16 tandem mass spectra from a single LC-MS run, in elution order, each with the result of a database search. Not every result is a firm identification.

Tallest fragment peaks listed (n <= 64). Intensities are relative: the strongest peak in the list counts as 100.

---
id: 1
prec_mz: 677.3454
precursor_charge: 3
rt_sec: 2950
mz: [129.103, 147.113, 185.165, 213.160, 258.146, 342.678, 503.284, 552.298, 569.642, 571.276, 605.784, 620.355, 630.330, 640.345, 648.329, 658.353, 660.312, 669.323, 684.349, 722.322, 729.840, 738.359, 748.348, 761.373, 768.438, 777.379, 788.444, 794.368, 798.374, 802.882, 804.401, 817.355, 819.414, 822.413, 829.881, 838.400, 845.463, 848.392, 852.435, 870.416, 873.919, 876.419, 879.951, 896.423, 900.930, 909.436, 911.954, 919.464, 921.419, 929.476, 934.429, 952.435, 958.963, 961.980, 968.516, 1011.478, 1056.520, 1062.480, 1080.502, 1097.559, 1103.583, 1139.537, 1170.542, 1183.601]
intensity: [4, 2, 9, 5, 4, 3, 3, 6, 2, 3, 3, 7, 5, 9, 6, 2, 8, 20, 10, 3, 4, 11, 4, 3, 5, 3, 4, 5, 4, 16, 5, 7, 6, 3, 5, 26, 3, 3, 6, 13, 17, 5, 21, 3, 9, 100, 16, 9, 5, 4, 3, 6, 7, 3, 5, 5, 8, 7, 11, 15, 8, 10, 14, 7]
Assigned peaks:
  129.103 y1-H2O
  147.113 y1
  185.165 a2
  213.160 b2
  552.298 y10^2
  648.329 y6
  729.840 y13-NH3^2
  738.359 y13^2
  777.379 y7
  794.368 y14-NH3^2
  802.882 y14^2
  829.881 y15-NH3^2
  838.400 y15^2
  873.919 y16^2
  900.930 y17-NH3^2
  909.436 y17^2
  958.963 y18^2
  1103.583 y10
Candidate peptides:
1. LVAAAEQEDARVESQQSAK (0.99)

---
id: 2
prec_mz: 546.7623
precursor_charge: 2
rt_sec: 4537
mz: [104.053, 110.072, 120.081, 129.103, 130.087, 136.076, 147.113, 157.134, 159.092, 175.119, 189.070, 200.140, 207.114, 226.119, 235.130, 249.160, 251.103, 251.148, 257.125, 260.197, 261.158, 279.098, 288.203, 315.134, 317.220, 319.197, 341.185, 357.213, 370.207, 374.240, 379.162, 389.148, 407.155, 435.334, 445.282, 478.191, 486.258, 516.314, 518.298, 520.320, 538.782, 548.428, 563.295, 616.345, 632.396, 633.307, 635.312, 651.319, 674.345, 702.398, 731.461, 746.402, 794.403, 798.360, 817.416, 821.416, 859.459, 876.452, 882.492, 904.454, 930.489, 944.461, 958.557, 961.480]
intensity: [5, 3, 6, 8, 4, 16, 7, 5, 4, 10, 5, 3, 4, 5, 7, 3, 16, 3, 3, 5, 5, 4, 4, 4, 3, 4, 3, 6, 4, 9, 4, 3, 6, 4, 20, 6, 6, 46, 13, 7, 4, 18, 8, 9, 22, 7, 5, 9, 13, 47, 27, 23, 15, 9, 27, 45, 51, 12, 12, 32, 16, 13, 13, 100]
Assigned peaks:
  104.053 immonium M
  129.103 y1-H2O
  130.087 y1-NH3
  147.113 y1
  159.092 immonium W
  189.070 b2
  257.125 int. AAN
  260.197 y2
  357.213 y3-NH3
  370.207 int. AANL
  374.240 y3
  389.148 int. SDW
  445.282 y4
  516.314 y5
  702.398 y6
  817.416 y7
  904.454 y8
  961.480 y9
Candidate peptides:
1. MGSDWAANLK (0.99)

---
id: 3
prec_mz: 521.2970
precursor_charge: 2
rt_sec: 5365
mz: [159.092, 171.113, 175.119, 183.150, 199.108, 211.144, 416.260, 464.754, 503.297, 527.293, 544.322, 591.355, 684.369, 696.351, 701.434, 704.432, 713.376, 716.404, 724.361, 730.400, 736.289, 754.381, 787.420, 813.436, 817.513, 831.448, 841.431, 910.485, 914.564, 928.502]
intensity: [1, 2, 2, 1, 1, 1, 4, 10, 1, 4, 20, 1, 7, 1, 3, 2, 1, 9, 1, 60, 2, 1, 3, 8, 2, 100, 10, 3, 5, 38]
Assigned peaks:
  159.092 immonium W
  171.113 int. PT-CO
  175.119 y1
  183.150 a2
  199.108 int. PT
  211.144 b2
  416.260 y3
  464.754 y7^2
  527.293 y4-NH3
  544.322 y4
  713.376 y5-NH3
  730.400 y5
  813.436 y6-H2O
  831.448 y6
  910.485 y7-H2O
  928.502 y7
Candidate peptides:
1. LPTWQQIR (0.99)

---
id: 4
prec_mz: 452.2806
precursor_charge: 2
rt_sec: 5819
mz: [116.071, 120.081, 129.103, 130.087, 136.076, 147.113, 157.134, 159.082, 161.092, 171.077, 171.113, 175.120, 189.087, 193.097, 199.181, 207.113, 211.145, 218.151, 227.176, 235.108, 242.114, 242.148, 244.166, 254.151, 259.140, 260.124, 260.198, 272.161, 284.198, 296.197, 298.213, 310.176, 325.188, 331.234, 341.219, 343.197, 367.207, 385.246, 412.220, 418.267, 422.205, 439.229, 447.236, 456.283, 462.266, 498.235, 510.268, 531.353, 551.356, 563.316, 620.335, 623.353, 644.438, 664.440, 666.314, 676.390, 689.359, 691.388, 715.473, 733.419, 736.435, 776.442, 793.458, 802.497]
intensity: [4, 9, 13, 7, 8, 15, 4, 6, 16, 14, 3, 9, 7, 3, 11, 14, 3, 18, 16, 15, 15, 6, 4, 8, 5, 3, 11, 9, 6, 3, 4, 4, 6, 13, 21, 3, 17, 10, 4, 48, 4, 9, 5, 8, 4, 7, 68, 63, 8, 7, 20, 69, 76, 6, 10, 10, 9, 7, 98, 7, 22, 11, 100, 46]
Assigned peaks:
  129.103 y1-H2O
  130.087 y1-NH3
  147.113 y1
  161.092 a2
  171.077 b2-H2O
  189.087 b2
  199.181 int. LL-CO
  227.176 int. LL
  242.114 b3-H2O
  254.151 int. SAL-H2O
  260.124 b3
  260.198 y2
  272.161 int. SAL
  298.213 int. ALL
  331.234 y3
  385.246 int. SALL
  418.267 y4
  531.353 y5
  644.438 y6
  715.473 y7
Candidate peptides:
1. TSALLSALK (0.99)

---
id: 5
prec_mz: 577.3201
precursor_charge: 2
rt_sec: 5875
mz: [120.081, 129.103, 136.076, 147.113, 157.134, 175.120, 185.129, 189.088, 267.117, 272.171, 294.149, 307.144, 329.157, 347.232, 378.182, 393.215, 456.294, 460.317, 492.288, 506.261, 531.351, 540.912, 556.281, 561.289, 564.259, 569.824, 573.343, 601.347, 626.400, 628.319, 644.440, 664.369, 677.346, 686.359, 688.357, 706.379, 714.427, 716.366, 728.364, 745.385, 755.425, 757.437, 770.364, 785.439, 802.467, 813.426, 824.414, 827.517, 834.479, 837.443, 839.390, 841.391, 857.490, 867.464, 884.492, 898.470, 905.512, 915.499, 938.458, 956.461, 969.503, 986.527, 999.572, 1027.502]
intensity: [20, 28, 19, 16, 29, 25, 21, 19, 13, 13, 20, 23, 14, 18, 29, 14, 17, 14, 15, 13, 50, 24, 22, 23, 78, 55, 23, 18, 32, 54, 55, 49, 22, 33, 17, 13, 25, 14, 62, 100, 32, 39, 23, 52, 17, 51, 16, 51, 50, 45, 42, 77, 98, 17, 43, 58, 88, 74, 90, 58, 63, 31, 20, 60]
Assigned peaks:
  129.103 y1-H2O
  136.076 immonium Y
  147.113 y1
  157.134 a2
  185.129 b2
  294.149 y2
  393.215 y3
  556.281 y4
  664.369 y6-CH4SO
  728.364 y6
  824.414 y7-NH3
  898.470 y8
  905.512 y9-CH4SO
  969.503 y9
Candidate peptides:
1. ALAGLTAYVM(ox)K (0.90)
Likely interfering peptide: SEGGFIWAC(cam)K (2+), giving y2 307.144, y3 378.182, y4 564.259, y5 677.346, y8 938.458

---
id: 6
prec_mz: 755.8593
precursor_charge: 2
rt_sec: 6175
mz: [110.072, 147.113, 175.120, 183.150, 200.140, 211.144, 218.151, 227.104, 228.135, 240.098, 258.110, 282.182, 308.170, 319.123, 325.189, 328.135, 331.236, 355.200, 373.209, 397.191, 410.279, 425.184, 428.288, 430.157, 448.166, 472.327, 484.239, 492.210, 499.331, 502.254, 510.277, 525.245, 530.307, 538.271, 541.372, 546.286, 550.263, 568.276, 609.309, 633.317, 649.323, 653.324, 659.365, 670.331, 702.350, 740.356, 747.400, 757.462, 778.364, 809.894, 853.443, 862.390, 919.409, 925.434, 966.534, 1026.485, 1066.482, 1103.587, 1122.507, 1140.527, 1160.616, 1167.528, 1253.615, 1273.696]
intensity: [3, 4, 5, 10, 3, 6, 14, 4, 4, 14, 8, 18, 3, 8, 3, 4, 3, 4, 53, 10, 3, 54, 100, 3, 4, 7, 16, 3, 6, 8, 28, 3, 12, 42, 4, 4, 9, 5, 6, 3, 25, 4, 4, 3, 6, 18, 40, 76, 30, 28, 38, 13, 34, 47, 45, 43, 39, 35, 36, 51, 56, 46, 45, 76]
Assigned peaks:
  147.113 y1
  240.098 b2-H2O
  258.110 b2
  355.200 y3-H2O
  373.209 y3
  484.239 y4-H2O
  492.210 int. NTFE
  502.254 y4
  568.276 b5-H2O
  649.323 y5
  778.364 y6
  862.390 b7
  925.434 y7
  1026.485 y8
  1122.507 y9-H2O
  1140.527 y9
  1253.615 y10
Candidate peptides:
1. EQLNTFEFEPEK (0.99)

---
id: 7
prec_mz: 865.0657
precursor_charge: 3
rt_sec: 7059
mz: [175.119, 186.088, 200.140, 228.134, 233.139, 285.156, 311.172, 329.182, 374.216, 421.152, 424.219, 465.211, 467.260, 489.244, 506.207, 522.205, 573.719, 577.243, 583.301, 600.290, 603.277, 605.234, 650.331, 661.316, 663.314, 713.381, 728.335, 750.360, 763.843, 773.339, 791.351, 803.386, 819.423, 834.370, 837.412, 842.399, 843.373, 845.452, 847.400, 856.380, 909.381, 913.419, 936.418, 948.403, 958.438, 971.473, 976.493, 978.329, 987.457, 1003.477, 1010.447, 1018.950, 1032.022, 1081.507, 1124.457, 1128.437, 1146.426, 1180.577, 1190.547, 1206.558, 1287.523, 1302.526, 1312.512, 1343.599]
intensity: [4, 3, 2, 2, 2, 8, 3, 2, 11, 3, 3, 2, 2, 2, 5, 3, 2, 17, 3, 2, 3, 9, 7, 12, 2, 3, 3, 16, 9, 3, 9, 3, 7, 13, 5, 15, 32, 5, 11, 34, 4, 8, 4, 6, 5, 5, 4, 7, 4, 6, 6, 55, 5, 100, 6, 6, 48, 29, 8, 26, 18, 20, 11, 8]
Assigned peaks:
  200.140 a2
  228.134 b2
  311.172 b3-H2O
  329.182 b3
  465.211 y4
  650.331 y6
  1010.447 y18-NH3^2
  1018.950 y18^2
  1124.457 y10
  1287.523 y11
Candidate peptides:
1. NLTLDPPDVQNVYDDEDGKC(cam)ASK (0.90)

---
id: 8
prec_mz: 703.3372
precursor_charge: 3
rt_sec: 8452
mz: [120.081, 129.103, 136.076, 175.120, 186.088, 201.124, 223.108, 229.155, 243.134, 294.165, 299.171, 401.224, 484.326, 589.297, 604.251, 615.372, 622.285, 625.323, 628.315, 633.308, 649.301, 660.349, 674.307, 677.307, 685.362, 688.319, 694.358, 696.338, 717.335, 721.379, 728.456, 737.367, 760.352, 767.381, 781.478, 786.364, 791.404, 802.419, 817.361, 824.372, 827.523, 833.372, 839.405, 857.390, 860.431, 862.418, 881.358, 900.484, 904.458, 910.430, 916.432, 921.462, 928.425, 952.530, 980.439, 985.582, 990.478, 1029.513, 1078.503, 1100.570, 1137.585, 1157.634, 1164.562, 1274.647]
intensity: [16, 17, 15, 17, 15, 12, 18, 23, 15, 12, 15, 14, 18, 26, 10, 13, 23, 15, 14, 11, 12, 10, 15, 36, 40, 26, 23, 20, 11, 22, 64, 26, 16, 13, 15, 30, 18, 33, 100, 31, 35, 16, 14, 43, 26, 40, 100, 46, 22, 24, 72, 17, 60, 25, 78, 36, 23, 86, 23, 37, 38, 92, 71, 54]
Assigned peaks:
  175.120 y1
  186.088 b2
  299.171 b3
  677.307 y5
  817.361 y7-CH4SO
  881.358 y7
  916.432 y8-CH4SO
  980.439 y8
  1029.513 y9-CH4SO
  1164.562 y10
Candidate peptides:
1. GQLITGMDQALVGM(ox)C(cam)VNER (0.90)

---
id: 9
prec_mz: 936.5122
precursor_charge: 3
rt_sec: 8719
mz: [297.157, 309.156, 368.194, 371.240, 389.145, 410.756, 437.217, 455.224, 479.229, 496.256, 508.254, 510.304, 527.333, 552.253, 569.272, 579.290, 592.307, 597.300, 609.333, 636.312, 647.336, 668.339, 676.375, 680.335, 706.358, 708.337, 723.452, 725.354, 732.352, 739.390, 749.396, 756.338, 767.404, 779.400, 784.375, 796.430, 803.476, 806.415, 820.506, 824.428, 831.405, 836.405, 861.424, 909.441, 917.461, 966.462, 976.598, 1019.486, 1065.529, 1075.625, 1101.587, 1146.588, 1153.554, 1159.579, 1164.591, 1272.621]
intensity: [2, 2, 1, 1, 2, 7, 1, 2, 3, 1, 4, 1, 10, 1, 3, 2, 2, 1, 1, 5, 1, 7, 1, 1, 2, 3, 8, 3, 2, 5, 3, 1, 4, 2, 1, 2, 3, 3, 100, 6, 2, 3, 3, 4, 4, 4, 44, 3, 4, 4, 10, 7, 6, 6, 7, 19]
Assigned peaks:
  297.157 int. PAQ
  309.156 b4-H2O
  368.194 int. APAQ
  410.756 y8^2
  437.217 b5-H2O
  455.224 b5
  496.256 int. PAQAAG
  508.254 b6-H2O
  510.304 y5-NH3
  527.333 y5
  569.272 int. PGATQN
  579.290 b7-H2O
  597.300 b7
  636.312 b8-H2O
  723.452 y7
  749.396 b9-H2O
  767.404 b9
  796.430 a10
  803.476 y8-NH3
  806.415 b10-H2O
  820.506 y8
  824.428 b10
  976.598 y10
  1146.588 b14-H2O
Candidate peptides:
1. SAPAQAAGLGPATAPGATQNVGVPPVPGVVR (0.90)

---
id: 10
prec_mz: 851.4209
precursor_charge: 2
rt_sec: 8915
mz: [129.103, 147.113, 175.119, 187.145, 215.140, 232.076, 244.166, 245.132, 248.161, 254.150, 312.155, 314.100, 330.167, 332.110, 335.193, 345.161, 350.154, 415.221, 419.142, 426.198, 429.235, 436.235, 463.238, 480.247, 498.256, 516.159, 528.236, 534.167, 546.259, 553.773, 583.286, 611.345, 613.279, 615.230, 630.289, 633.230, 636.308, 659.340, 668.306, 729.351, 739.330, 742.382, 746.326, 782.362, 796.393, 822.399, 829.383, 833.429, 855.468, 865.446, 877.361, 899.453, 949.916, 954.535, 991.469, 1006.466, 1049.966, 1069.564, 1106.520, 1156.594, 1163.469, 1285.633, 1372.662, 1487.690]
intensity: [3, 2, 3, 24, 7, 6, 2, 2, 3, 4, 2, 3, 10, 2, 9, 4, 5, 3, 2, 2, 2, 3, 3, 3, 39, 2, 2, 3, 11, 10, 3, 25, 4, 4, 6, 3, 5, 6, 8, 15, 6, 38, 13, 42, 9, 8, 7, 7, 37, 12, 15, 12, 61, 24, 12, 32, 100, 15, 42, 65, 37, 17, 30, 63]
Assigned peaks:
  129.103 y1-H2O
  147.113 y1
  187.145 a2
  215.140 b2
  245.132 int. LM
  248.161 y2
  312.155 b3-H2O
  314.100 int. DSE-H2O
  330.167 b3
  332.110 int. DSE
  335.193 y3
  415.221 int. SDVL
  419.142 int. DSES
  480.247 y4-H2O
  498.256 y4
  528.236 b5-H2O
  611.345 y5
  742.382 y6
  855.468 y7
  954.535 y8
  1069.564 y9
  1156.594 y10
  1285.633 y11
  1372.662 y12
  1487.690 y13
Candidate peptides:
1. TLDSESDVLMIYSTK (0.99)

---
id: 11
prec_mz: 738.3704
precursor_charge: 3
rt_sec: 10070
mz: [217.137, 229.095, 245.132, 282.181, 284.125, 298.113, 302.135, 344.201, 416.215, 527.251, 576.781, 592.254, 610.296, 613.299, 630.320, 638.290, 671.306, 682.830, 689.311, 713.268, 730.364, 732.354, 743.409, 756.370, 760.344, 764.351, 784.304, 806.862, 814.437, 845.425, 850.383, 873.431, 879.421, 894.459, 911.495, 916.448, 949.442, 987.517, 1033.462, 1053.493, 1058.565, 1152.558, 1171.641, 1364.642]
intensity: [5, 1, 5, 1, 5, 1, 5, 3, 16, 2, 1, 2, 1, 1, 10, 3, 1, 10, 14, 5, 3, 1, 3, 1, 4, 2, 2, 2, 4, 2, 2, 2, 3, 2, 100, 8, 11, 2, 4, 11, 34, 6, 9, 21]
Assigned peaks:
  217.137 a2
  245.132 b2
  302.135 y3-NH3
  344.201 b3
  416.215 y4
  527.251 y11^2
  576.781 y12^2
  682.830 y14^2
  730.364 y8
  732.354 parent-H2O^3
  756.370 y15^2
  850.383 y17^2
  916.448 y10
  1053.493 y11
  1152.558 y12
  1364.642 y14
Candidate peptides:
1. MLVLGSTFPDVHADASGVPGDK (0.90)
Likely interfering peptide: DSVLFPALPEASAR (2+), giving y6 630.320, y7 743.409, y8 814.437, y9 911.495, y10 1058.565, y11 1171.641

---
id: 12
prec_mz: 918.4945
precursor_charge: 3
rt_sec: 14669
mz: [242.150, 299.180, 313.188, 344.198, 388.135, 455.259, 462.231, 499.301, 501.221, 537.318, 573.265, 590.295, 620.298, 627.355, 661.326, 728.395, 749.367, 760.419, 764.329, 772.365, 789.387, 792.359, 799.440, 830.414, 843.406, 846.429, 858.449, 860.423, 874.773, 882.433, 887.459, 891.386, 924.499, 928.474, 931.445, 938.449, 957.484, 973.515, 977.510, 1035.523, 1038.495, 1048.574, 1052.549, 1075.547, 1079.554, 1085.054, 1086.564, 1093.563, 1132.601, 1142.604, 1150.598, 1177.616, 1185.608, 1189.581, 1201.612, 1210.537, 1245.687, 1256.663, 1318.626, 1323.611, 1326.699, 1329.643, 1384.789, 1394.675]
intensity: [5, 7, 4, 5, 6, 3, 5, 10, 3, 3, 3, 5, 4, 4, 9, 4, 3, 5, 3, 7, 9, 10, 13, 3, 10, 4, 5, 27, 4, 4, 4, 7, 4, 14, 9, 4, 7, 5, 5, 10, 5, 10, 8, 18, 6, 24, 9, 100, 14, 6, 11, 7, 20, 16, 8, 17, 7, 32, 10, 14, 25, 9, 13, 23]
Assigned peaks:
  242.150 b2
  313.188 b3
  455.259 b5
  462.231 y5
  573.265 y6-NH3
  590.295 y6
  661.326 y7
  772.365 y8-NH3
  789.387 y8
  843.406 y9-NH3
  860.423 y9
  973.515 y10
  1085.054 y20-NH3^2
  1093.563 y20^2
  1256.663 y24^2
Candidate peptides:
1. IQAAALPLIFDRDENLIAQAQNGSGK (0.90)

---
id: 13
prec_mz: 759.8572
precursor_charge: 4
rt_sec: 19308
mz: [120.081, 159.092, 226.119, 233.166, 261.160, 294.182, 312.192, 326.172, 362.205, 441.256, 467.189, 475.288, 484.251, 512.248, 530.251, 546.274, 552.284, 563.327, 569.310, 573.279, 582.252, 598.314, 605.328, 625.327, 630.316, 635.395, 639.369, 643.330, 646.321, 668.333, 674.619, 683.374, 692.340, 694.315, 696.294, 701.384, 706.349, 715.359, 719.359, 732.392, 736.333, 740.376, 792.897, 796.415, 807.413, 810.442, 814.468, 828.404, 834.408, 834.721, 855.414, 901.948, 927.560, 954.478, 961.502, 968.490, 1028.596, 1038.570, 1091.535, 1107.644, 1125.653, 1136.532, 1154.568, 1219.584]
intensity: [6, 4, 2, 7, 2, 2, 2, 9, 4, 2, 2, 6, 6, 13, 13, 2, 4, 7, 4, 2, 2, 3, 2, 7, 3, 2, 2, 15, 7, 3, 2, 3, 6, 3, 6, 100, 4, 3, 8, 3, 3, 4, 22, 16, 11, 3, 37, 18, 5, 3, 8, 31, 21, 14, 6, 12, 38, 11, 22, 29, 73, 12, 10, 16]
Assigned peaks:
  120.081 immonium F
  233.166 a2
  261.160 b2
  294.182 y2
  326.172 int. IPD
  441.256 y3
  546.274 y8^2
  552.284 b5-H2O
  569.310 y4
  582.252 int. PDPQGS
  694.315 y16^3
  719.359 y11^2
  792.897 y12^2
  807.413 y6
  828.404 y13^2
  901.948 y14^2
  954.478 y7
  1091.535 y8
  1219.584 y9
Candidate peptides:
1. FIPDPQGSNM(ox)MFAFFAQHFTHQFFK (0.55)
2. FIPDPQGSNMM(ox)FAFFAQHFTHQFFK (0.45)
Likely interfering peptide: IAETDLPLDWPTLLPELSQK (3+), giving y3 362.205, y4 475.288, b6 643.330, y6 701.384, y7 814.468, b9 968.490, y9 1028.596, y10 1125.653, b10 1154.568

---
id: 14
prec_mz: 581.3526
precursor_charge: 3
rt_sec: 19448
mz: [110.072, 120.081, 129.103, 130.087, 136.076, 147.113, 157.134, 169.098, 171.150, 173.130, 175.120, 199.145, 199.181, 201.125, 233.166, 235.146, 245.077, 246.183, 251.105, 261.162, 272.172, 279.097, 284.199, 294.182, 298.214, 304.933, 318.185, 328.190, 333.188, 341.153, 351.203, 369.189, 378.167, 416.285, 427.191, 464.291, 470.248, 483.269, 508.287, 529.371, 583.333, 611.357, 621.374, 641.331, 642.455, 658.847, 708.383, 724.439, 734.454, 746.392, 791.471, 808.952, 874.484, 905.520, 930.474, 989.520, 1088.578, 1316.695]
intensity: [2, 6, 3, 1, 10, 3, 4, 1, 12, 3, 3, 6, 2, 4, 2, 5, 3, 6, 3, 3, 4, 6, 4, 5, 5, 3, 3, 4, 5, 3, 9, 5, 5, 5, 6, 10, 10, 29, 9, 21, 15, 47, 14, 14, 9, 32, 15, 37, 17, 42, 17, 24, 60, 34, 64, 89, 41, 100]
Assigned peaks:
  110.072 immonium H
  120.081 immonium F
  129.103 y1-H2O
  130.087 y1-NH3
  147.113 y1
  284.199 int. ILG
  294.182 y2
  298.214 int. AIL
  351.203 y3
  464.291 y4
  508.287 b5
  611.357 y5
  621.374 b6
  724.439 y6
  734.454 b7
  791.471 b8
  905.520 b9
Candidate peptides:
1. VLHSAILGNLLFLGFK (0.99)

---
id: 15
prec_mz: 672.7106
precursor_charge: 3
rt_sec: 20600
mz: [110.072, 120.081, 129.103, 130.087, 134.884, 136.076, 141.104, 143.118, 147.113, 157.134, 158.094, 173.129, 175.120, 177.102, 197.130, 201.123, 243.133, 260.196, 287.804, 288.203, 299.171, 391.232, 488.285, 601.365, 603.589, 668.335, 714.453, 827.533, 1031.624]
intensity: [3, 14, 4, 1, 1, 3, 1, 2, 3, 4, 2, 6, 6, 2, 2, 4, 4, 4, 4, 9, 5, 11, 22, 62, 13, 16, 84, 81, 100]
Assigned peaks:
  120.081 immonium F
  157.134 a2
  158.094 y1-NH3
  173.129 int. VT-CO
  175.120 y1
  201.123 int. VT
  243.133 int. EL
  288.203 y2
  299.171 b3
  488.285 y4
  601.365 y5
  714.453 y6
  827.533 y7
  1031.624 y9
Candidate peptides:
1. IANVTDAATQGFLLLAELR (0.90)

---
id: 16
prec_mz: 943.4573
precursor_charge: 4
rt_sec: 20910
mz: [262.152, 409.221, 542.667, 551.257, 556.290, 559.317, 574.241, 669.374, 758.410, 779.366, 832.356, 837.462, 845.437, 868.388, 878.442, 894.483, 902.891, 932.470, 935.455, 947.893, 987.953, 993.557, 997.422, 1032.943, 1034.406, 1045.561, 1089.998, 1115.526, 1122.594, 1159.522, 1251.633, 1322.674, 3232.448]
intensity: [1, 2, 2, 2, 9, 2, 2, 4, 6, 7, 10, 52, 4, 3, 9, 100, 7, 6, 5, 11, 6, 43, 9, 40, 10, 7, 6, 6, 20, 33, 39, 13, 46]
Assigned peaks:
  262.152 y2
  409.221 y3
  556.290 y4
  669.374 y5
  832.356 b14^2
  837.462 y7
  845.437 y16-NH3^2
  894.483 y8
  947.893 b16^2
  993.557 y9
  997.422 b17^2
  1032.943 b18^2
  1034.406 b8
  1122.594 y10
  1159.522 b21-H2O^2
  1251.633 y11
  1322.674 y12
Candidate peptides:
1. RLM(ox)EEDEDKETVGDAC(cam)VALGTLAEEVGPAIFFSR (0.90)

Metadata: The study's record names Homo sapiens and Toxoplasma gondii RH. Sample details: strain: RH AP2XII-1 mAID / AP2XI-2 mAID; material: infected human foreskin fibroblast cells; genotype: AP2XII-1 and AP2XI-2 conditional double knockdown (auxin-inducible degron); treatment: indole-3-acetic acid (AP2 depletion); time: 48 h; medium: DMEM with 10% fetal bovine serum. Protease used: trypsin. For these measurements the instrument was Q Exactive HF.